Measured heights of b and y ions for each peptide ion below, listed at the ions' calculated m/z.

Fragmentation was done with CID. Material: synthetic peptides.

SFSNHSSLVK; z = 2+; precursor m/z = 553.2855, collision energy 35
235.108/17 [b2]
246.181/9 [y2]
322.140/5 [b3]
335.698/3 [y6++]
359.265/4 [y3]
392.719/6 [y7++]
430.698/5 [b8++]
436.183/100 [b4]
446.297/12 [y4]
480.233/3 [b9++]
509.769/22 [y9++]
533.329/26 [y5]
573.242/11 [b5]
660.274/62 [b6]
670.388/24 [y6]
747.306/3 [b7]
784.431/16 [y7]
860.390/18 [b8]
871.463/66 [y8]
959.458/50 [b9]

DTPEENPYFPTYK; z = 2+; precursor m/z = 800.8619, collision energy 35
508.277/23 [y4]
572.220/3 [b5]
655.345/4 [y5]
686.263/6 [b6]
692.825/100 [y11++]
743.348/2 [y12++]
783.316/3 [b7]
915.461/15 [y7]
946.379/3 [b8]
1029.504/8 [y8]
1093.447/15 [b9]
1158.547/2 [y9]
1384.642/2 [y11]
1454.611/2 [b12]

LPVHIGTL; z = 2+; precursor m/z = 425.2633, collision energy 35
132.102/11 [y1]
211.144/6 [b2]
233.150/5 [y2]
290.171/3 [y3]
310.213/3 [b3]
359.716/18 [b7++]
368.721/100 [y7++]
403.255/11 [y4]
447.271/9 [b4]
540.314/5 [y5]
560.355/12 [b5]
617.377/6 [b6]
639.382/25 [y6]
718.425/22 [b7]
736.435/41 [y7]

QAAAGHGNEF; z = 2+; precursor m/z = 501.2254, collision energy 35
166.086/61 [y1]
200.103/18 [b2]
271.140/8 [b3]
295.129/13 [y2]
297.143/26 [b7++]
342.177/8 [b4]
354.165/3 [b8++]
366.159/29 [y7++]
401.678/47 [y8++]
409.172/50 [y3]
418.686/100 [b9++]
437.196/5 [y9++]
466.193/21 [y4]
536.258/11 [b6]
603.252/5 [y5]
660.274/87 [y6]
707.322/11 [b8]
731.311/53 [y7]
802.348/55 [y8]
836.365/18 [b9]
873.385/5 [y9]

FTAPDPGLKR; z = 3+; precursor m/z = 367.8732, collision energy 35
249.123/8 [b2]
285.690/100 [y5++]
303.214/1 [y2]
320.160/2 [b3]
391.730/9 [y7++]
427.248/46 [y8++]
477.772/8 [y9++]
532.240/20 [b5]
570.372/2 [y5]